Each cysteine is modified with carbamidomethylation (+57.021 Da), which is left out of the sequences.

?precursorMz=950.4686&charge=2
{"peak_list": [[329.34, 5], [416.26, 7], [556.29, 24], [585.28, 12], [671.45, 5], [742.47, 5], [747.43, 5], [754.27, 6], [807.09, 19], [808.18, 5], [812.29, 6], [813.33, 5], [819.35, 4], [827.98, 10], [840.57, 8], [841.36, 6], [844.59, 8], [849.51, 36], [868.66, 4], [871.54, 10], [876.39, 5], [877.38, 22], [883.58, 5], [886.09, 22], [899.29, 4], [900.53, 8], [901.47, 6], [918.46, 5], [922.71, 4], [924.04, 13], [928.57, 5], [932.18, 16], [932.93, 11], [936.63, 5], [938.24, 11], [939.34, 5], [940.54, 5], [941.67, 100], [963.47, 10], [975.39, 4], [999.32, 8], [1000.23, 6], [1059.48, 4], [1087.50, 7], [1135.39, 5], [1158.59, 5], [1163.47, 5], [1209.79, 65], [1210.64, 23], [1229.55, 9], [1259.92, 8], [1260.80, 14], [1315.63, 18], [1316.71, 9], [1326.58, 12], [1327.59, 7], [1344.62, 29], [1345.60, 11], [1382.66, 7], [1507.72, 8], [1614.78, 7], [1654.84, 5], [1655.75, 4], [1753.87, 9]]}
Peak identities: 556.29 y4; 671.45 y5 +D; 742.47 y6 +A; 1315.63 y11; 1614.78 y14 +PSD; 886.09 y15(2+) +R; 585.28 b5; 812.29 b7 +LN; 1087.50 b9 +QF; 1158.59 b10 +A; 1229.55 b11 +A; 1344.62 b12 +D; 1507.72 b13 +Y; 1654.84 b14 +F; 827.98 b14(2+); 1326.58 b12-H2O; 1059.48 a9; 1753.87 b15 or y15-NH3; 941.67 p-H2O(2+); 1316.71 y11+i; 1345.60 b12+i; 1655.75 b14+i
Proposed peptide: ERPSDLNQFAADYFVK - 99%
Modified residues: none
Elemental formula: C86H126N22O27
Monoisotopic mass: 1898.9163 Da
Mass error: +3.4 ppm
Matched intensity: 43%
Bond coverage: 10 of 15
Stretches of unproven order: P3-D5, L6-N7, Q8-F9, V15-K16

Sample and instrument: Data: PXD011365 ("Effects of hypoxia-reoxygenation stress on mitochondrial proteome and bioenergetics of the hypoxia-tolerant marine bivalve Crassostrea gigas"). Taxon: Magallana gigas. Experimental condition: material: gill mitochondria; extract: phosphoprotein-enriched mitochondrial proteins. Proteolysis was carried out with trypsin. Expect fragment mass errors of up to 0.5 m/z.